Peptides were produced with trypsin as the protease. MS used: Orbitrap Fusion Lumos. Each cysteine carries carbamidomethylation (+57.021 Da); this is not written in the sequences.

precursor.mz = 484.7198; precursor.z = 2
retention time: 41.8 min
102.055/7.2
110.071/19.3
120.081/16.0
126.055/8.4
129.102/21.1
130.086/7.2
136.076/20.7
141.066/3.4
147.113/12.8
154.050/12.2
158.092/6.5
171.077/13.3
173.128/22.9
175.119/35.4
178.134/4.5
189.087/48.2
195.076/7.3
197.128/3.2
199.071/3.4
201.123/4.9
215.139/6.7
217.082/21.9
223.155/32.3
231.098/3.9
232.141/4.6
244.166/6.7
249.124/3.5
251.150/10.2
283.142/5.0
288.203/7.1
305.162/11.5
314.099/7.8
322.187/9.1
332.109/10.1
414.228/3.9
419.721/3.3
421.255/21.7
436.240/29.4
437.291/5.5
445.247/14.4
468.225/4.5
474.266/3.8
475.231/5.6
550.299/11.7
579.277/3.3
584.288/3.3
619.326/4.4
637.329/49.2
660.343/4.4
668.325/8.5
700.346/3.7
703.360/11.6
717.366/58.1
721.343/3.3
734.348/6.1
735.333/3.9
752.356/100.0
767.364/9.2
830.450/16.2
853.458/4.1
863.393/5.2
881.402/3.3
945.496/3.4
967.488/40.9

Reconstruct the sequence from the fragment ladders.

The precursor's neutral mass is 967.425 Da, given m/z 484.7198 and charge 2+.

From the C-terminus, the y series, with water plus one proton (19.018) as its origin:
y1 175.119: +156.101 = R
y2 322.187: +147.068 = F
y3 421.255: +99.068 = V
y4 550.299: +129.044 = E
y5 637.329: +87.030 = S
y6 752.356: +115.027 = D
y7 881.402: +129.046 = E
From the last y ion to the intact peptide (MH+): 87.03 = S

b-ion ladder, read starting at the N-terminus, from a single proton (1.007):
b2 217.082: +216.075 = a gap that could be D + T, or E + S
b3 332.109: +115.027 = D

So the match is SEDSEVFR, and its mass works out to 967.425 Da.

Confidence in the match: 0.99
Ions assigned:
175.119 y1
322.187 y2
421.255 y3
550.299 y4
637.329 y5
752.356 y6
881.402 y7
217.082 b2
332.109 b3
158.092 y1-NH3
305.162 y2-NH3
619.326 y5-H2O
734.348 y6-H2O
735.333 y6-NH3
863.393 y7-H2O
199.071 b2-H2O
314.099 b3-H2O
189.087 a2
102.055 Imm-E
120.081 Imm-F